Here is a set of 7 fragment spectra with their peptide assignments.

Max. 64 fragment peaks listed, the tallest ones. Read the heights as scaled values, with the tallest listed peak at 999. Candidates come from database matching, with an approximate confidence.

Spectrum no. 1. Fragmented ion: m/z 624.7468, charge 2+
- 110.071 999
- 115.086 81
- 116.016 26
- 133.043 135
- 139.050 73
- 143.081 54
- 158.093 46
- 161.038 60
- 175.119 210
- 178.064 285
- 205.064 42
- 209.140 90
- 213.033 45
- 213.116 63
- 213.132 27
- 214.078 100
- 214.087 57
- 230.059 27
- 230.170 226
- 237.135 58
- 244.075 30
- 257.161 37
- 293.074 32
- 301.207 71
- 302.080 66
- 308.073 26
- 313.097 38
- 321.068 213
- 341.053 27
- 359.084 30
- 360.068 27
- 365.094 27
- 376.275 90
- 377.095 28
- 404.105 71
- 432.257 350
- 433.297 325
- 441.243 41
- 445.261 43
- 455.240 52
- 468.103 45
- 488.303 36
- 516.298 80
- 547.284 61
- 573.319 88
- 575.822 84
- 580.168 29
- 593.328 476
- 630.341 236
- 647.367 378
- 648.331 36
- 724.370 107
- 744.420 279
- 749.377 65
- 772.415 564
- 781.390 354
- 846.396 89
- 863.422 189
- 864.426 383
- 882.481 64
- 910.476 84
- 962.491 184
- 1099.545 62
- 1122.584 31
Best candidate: C(cam)C(cam)M(ox)GMC(cam)GK(tmt) 0.99
Interpreted peaks:
- 110.071 999 n/a
- 115.086 81 n/a
- 116.016 26 n/a
- 133.043 135 a1
- 139.050 73 n/a
- 143.081 54 n/a
- 158.093 46 n/a
- 161.038 60 n/a
- 175.119 210 n/a
- 178.064 285 n/a
- 205.064 42 n/a
- 209.140 90 n/a
- 213.033 45 n/a
- 213.116 63 n/a
- 213.132 27 n/a
- 214.078 100 n/a
- 214.087 57 n/a
- 230.059 27 n/a
- 230.170 226 intact tag
- 237.135 58 n/a
- 244.075 30 n/a
- 257.161 37 n/a
- 293.074 32 a2
- 301.207 71 n/a
- 302.080 66 n/a
- 308.073 26 n/a
- 313.097 38 n/a
- 321.068 213 b2
- 341.053 27 n/a
- 359.084 30 n/a
- 360.068 27 n/a
- 365.094 27 C(cam)M(ox)G internal
- 376.275 90 y1
- 377.095 28 n/a
- 404.105 71 b3-CH4SO
- 432.257 350 n/a
- 433.297 325 y2
- 441.243 41 n/a
- 445.261 43 n/a
- 455.240 52 n/a
- 468.103 45 b3
- 488.303 36 n/a
- 516.298 80 n/a
- 547.284 61 n/a
- 573.319 88 n/a
- 575.822 84 n/a
- 580.168 29 n/a
- 593.328 476 y3
- 630.341 236 n/a
- 647.367 378 n/a
- 648.331 36 n/a
- 724.370 107 y4
- 744.420 279 n/a
- 749.377 65 n/a
- 772.415 564 n/a
- 781.390 354 y5
- 846.396 89 n/a
- 863.422 189 n/a
- 864.426 383 y6-CH4SO
- 882.481 64 n/a
- 910.476 84 n/a
- 962.491 184 n/a
- 1099.545 62 n/a
- 1122.584 31 n/a

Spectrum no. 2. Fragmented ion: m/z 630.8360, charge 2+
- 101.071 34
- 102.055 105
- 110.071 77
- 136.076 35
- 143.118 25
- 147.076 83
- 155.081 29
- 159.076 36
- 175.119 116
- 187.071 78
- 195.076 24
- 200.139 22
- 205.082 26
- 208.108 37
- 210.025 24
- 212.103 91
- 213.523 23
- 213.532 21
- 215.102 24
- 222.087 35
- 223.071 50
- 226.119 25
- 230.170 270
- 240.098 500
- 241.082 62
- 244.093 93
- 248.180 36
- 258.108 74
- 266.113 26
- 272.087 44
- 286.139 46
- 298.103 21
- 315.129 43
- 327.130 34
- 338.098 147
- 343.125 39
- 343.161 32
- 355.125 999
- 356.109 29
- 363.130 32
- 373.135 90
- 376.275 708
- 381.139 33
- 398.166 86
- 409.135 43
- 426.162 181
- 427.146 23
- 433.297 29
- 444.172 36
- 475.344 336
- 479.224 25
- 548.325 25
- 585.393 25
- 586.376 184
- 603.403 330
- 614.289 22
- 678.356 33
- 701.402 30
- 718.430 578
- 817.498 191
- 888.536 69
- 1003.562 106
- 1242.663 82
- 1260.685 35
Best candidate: EQDAVDQVK(tmt) 0.99
Interpreted peaks:
- 101.071 34 imm(Q)
- 102.055 105 a1
- 110.071 77 n/a
- 136.076 35 n/a
- 143.118 25 n/a
- 147.076 83 n/a
- 155.081 29 n/a
- 159.076 36 DA-CO internal
- 175.119 116 n/a
- 187.071 78 DA internal
- 195.076 24 n/a
- 200.139 22 n/a
- 205.082 26 n/a
- 208.108 37 n/a
- 210.025 24 n/a
- 212.103 91 n/a
- 213.523 23 n/a
- 213.532 21 n/a
- 215.102 24 VD internal
- 222.087 35 n/a
- 223.071 50 n/a
- 226.119 25 n/a
- 230.170 270 intact tag
- 240.098 500 b2-H2O
- 241.082 62 b2-NH3
- 244.093 93 QD internal
- 248.180 36 n/a
- 258.108 74 b2
- 266.113 26 n/a
- 272.087 44 n/a
- 286.139 46 DAV internal
- 298.103 21 n/a
- 315.129 43 QDA internal
- 327.130 34 n/a
- 338.098 147 n/a
- 343.125 39 n/a
- 343.161 32 VDQ internal
- 355.125 999 b3-H2O
- 356.109 29 b3-NH3
- 363.130 32 n/a
- 373.135 90 b3
- 376.275 708 y1
- 381.139 33 n/a
- 398.166 86 n/a
- 409.135 43 n/a
- 426.162 181 b4-H2O
- 427.146 23 b4-NH3
- 433.297 29 n/a
- 444.172 36 b4
- 475.344 336 y2
- 479.224 25 n/a
- 548.325 25 n/a
- 585.393 25 y3-H2O
- 586.376 184 y3-NH3
- 603.403 330 y3
- 614.289 22 n/a
- 678.356 33 n/a
- 701.402 30 y4-NH3
- 718.430 578 y4
- 817.498 191 y5
- 888.536 69 y6
- 1003.562 106 y7
- 1242.663 82 n/a
- 1260.685 35 n/a

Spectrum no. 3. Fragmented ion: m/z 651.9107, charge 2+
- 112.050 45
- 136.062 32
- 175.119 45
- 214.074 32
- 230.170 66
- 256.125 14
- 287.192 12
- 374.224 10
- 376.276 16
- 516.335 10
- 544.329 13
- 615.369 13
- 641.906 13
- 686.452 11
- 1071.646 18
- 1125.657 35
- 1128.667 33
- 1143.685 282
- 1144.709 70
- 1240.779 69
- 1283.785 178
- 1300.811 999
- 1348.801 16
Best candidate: (tmt)-GSGLAGPK(tmt)R with an M+2 precursor 0.90
Interpreted peaks:
- 112.050 45 n/a
- 136.062 32 n/a
- 175.119 45 y1
- 214.074 32 n/a
- 230.170 66 intact tag
- 256.125 14 n/a
- 287.192 12 b1
- 374.224 10 b2
- 376.276 16 n/a
- 516.335 10 a4
- 544.329 13 b4
- 615.369 13 b5
- 641.906 13 parent-H2O++
- 686.452 11 y4
- 1071.646 18 n/a
- 1125.657 35 n/a
- 1128.667 33 n/a
- 1143.685 282 n/a
- 1144.709 70 n/a
- 1240.779 69 n/a
- 1283.785 178 n/a
- 1300.811 999 parent
- 1348.801 16 n/a

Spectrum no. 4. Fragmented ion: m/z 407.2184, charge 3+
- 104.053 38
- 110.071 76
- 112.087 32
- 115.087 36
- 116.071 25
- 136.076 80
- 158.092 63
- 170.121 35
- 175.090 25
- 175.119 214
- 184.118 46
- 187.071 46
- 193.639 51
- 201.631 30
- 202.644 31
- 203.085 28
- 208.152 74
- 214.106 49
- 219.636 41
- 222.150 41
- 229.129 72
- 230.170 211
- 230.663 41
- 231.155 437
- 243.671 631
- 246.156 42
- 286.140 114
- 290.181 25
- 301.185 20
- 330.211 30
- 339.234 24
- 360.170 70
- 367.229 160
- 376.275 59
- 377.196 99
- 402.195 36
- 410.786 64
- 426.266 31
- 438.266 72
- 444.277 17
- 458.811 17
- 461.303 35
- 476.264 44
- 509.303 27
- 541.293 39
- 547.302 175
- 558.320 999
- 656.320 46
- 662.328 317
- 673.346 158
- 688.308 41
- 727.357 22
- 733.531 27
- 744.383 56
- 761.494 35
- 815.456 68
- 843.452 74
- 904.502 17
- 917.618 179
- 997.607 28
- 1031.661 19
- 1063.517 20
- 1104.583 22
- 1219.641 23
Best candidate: (tmt)-RGN(deam)DAVMAR 0.99
Interpreted peaks:
- 104.053 38 imm(M)
- 110.071 76 n/a
- 112.087 32 imm(R-NH3)
- 115.087 36 n/a
- 116.071 25 n/a
- 136.076 80 n/a
- 158.092 63 y1-NH3
- 170.121 35 n/a
- 175.090 25 MA-CO internal
- 175.119 214 y1
- 184.118 46 n/a
- 187.071 46 DA internal
- 193.639 51 b1++
- 201.631 30 n/a
- 202.644 31 n/a
- 203.085 28 MA internal
- 208.152 74 n/a
- 214.106 49 n/a
- 219.636 41 n/a
- 222.150 41 b2++
- 229.129 72 y2-NH3
- 230.170 211 intact tag
- 230.663 41 n/a
- 231.155 437 n/a
- 243.671 631 n/a
- 246.156 42 y2
- 286.140 114 DAV internal
- 290.181 25 n/a
- 301.185 20 n/a
- 330.211 30 n/a
- 339.234 24 n/a
- 360.170 70 y3-NH3
- 367.229 160 n/a
- 376.275 59 n/a
- 377.196 99 y3
- 402.195 36 n/a
- 410.786 64 n/a
- 426.266 31 b2-NH3
- 438.266 72 n/a
- 444.277 17 n/a
- 458.811 17 n/a
- 461.303 35 n/a
- 476.264 44 y4
- 509.303 27 n/a
- 541.293 39 b3-NH3
- 547.302 175 y5
- 558.320 999 b3
- 656.320 46 b4-NH3
- 662.328 317 y6
- 673.346 158 b4
- 688.308 41 n/a
- 727.357 22 b5-NH3
- 733.531 27 n/a
- 744.383 56 b5
- 761.494 35 n/a
- 815.456 68 a6
- 843.452 74 b6
- 904.502 17 n/a
- 917.618 179 n/a
- 997.607 28 n/a
- 1031.661 19 n/a
- 1063.517 20 n/a
- 1104.583 22 n/a
- 1219.641 23 parent

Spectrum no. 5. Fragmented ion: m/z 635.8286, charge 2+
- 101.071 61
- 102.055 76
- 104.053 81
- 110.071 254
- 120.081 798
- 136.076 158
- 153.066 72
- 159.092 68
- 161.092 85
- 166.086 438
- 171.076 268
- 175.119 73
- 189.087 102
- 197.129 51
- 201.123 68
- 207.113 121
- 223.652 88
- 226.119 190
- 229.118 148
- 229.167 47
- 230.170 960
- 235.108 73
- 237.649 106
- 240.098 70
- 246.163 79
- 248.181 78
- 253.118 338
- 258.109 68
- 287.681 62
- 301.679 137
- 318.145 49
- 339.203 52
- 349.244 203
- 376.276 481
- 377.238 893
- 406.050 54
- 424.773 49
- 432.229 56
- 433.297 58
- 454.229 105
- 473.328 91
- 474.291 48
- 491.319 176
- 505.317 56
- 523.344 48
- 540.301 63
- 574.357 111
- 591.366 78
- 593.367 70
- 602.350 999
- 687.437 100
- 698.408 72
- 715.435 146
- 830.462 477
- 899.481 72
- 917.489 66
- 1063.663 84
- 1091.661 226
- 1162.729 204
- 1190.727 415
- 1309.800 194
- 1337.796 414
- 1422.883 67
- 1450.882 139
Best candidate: (tmt)-FPQLDSTSF 0.99
Interpreted peaks:
- 101.071 61 imm(Q)
- 102.055 76 n/a
- 104.053 81 n/a
- 110.071 254 n/a
- 120.081 798 imm(F)
- 136.076 158 n/a
- 153.066 72 n/a
- 159.092 68 n/a
- 161.092 85 ST-CO internal
- 166.086 438 y1
- 171.076 268 ST-H2O internal
- 175.119 73 n/a
- 189.087 102 ST internal
- 197.129 51 n/a
- 201.123 68 LD-CO internal
- 207.113 121 n/a
- 223.652 88 n/a
- 226.119 190 PQ internal
- 229.118 148 LD internal
- 229.167 47 n/a
- 230.170 960 intact tag
- 235.108 73 y2-H2O
- 237.649 106 n/a
- 240.098 70 n/a
- 246.163 79 n/a
- 248.181 78 n/a
- 253.118 338 y2
- 258.109 68 n/a
- 287.681 62 n/a
- 301.679 137 n/a
- 318.145 49 n/a
- 339.203 52 PQL internal
- 349.244 203 a1
- 376.276 481 n/a
- 377.238 893 b1
- 406.050 54 n/a
- 424.773 49 n/a
- 432.229 56 n/a
- 433.297 58 n/a
- 454.229 105 PQLD internal
- 473.328 91 n/a
- 474.291 48 b2
- 491.319 176 n/a
- 505.317 56 n/a
- 523.344 48 n/a
- 540.301 63 n/a
- 574.357 111 a3
- 591.366 78 n/a
- 593.367 70 n/a
- 602.350 999 b3
- 687.437 100 a4
- 698.408 72 b4-NH3
- 715.435 146 b4
- 830.462 477 b5
- 899.481 72 b6-H2O
- 917.489 66 b6
- 1063.663 84 n/a
- 1091.661 226 n/a
- 1162.729 204 n/a
- 1190.727 415 n/a
- 1309.800 194 n/a
- 1337.796 414 n/a
- 1422.883 67 n/a
- 1450.882 139 n/a

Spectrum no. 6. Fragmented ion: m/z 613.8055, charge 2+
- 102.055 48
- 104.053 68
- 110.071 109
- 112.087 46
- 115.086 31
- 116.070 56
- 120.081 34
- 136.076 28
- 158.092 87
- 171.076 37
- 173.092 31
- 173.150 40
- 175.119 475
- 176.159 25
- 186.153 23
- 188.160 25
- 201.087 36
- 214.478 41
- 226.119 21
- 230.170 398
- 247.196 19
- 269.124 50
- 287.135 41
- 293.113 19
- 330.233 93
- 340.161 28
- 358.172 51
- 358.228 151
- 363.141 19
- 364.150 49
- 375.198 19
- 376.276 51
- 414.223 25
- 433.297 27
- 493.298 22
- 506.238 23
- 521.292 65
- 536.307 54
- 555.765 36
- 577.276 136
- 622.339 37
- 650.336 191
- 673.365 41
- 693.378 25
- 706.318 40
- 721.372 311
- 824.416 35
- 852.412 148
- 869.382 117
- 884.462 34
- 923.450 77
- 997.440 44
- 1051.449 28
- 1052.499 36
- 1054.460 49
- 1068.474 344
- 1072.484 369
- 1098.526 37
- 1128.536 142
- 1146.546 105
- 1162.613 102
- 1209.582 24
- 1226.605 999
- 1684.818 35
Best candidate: (tmt)-QYEAMAER 0.99
Interpreted peaks:
- 102.055 48 imm(E)
- 104.053 68 imm(M)
- 110.071 109 n/a
- 112.087 46 imm(R-NH3)
- 115.086 31 n/a
- 116.070 56 n/a
- 120.081 34 n/a
- 136.076 28 imm(Y)
- 158.092 87 y1-NH3
- 171.076 37 n/a
- 173.092 31 n/a
- 173.150 40 n/a
- 175.119 475 y1
- 176.159 25 n/a
- 186.153 23 n/a
- 188.160 25 n/a
- 201.087 36 n/a
- 214.478 41 n/a
- 226.119 21 n/a
- 230.170 398 intact tag
- 247.196 19 n/a
- 269.124 50 n/a
- 287.135 41 y2-NH3
- 293.113 19 n/a
- 330.233 93 a1
- 340.161 28 n/a
- 358.172 51 y3-NH3
- 358.228 151 b1
- 363.141 19 n/a
- 364.150 49 YEA internal
- 375.198 19 y3
- 376.276 51 n/a
- 414.223 25 n/a
- 433.297 27 n/a
- 493.298 22 a2
- 506.238 23 y4
- 521.292 65 b2
- 536.307 54 n/a
- 555.765 36 n/a
- 577.276 136 y5
- 622.339 37 a3
- 650.336 191 b3
- 673.365 41 n/a
- 693.378 25 a4
- 706.318 40 y6
- 721.372 311 b4
- 824.416 35 a5
- 852.412 148 b5
- 869.382 117 y7
- 884.462 34 n/a
- 923.450 77 b6
- 997.440 44 n/a
- 1051.449 28 n/a
- 1052.499 36 b7
- 1054.460 49 n/a
- 1068.474 344 n/a
- 1072.484 369 n/a
- 1098.526 37 n/a
- 1128.536 142 n/a
- 1146.546 105 n/a
- 1162.613 102 n/a
- 1209.582 24 n/a
- 1226.605 999 parent
- 1684.818 35 n/a

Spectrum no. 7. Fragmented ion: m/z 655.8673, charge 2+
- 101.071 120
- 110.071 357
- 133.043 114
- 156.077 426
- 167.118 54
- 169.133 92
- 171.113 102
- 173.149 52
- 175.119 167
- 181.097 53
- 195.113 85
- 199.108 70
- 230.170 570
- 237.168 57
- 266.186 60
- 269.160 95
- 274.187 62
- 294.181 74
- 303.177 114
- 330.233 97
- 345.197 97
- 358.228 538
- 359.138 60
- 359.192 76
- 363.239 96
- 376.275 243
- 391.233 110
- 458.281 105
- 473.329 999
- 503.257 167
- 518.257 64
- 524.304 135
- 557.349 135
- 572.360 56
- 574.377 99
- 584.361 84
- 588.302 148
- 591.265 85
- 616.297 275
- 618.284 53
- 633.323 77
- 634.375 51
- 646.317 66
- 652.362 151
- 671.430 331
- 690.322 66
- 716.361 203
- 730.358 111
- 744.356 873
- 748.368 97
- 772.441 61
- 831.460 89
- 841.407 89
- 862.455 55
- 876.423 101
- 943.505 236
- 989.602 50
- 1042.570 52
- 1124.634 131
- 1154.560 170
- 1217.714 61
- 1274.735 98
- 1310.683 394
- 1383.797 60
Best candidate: (tmt)-DIVTNNGVIH 0.85
Interpreted peaks:
- 101.071 120 n/a
- 110.071 357 imm(H)
- 133.043 114 n/a
- 156.077 426 y1
- 167.118 54 n/a
- 169.133 92 n/a
- 171.113 102 n/a
- 173.149 52 n/a
- 175.119 167 n/a
- 181.097 53 n/a
- 195.113 85 n/a
- 199.108 70 n/a
- 230.170 570 intact tag
- 237.168 57 n/a
- 266.186 60 n/a
- 269.160 95 y2
- 274.187 62 n/a
- 294.181 74 n/a
- 303.177 114 n/a
- 330.233 97 n/a
- 345.197 97 b1
- 358.228 538 n/a
- 359.138 60 n/a
- 359.192 76 n/a
- 363.239 96 n/a
- 376.275 243 n/a
- 391.233 110 n/a
- 458.281 105 b2
- 473.329 999 n/a
- 503.257 167 n/a
- 518.257 64 n/a
- 524.304 135 n/a
- 557.349 135 b3
- 572.360 56 n/a
- 574.377 99 n/a
- 584.361 84 n/a
- 588.302 148 n/a
- 591.265 85 n/a
- 616.297 275 n/a
- 618.284 53 n/a
- 633.323 77 n/a
- 634.375 51 n/a
- 646.317 66 n/a
- 652.362 151 n/a
- 671.430 331 n/a
- 690.322 66 n/a
- 716.361 203 n/a
- 730.358 111 n/a
- 744.356 873 n/a
- 748.368 97 n/a
- 772.441 61 b5
- 831.460 89 n/a
- 841.407 89 n/a
- 862.455 55 n/a
- 876.423 101 n/a
- 943.505 236 b7
- 989.602 50 n/a
- 1042.570 52 b8
- 1124.634 131 n/a
- 1154.560 170 n/a
- 1217.714 61 n/a
- 1274.735 98 n/a
- 1310.683 394 n/a
- 1383.797 60 n/a

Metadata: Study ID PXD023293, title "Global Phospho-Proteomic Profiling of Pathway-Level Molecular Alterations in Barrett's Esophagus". This sample is of Homo sapiens origin. Protein cleavage by trypsin. The mass spectrometer used for acquisition was Q Exactive HF-X. Note that fragments of known charge are reported as if singly charged.